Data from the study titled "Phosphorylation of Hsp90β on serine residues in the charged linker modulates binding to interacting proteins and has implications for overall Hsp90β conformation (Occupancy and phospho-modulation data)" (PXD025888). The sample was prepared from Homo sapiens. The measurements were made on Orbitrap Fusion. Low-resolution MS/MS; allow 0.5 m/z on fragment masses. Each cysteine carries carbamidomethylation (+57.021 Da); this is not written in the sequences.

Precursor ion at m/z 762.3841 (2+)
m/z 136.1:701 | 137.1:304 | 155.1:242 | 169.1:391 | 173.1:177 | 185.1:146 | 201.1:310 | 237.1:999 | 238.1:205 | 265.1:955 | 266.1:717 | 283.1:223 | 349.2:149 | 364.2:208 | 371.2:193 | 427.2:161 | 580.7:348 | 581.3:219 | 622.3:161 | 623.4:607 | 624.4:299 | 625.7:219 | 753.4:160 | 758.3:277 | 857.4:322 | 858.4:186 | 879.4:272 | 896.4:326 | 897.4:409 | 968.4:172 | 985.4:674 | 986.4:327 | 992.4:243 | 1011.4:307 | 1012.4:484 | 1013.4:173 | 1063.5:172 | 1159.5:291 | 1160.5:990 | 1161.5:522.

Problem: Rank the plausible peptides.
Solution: TYVPALEQSADGHK(+8.01)
Conf.: 0.99

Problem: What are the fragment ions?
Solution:
a(2) 237.1
y(11) 1160.5
b(2) 265.1
imm. Y 136.1
y(11)+i 1161.5
y(11)^2 580.7
y(8) 879.4
y(9) 992.4
y(1) 155.1
b(3) 364.2
y(10) 1063.5
y(6) 622.3
precursor-18^2 753.4
y(3) 349.2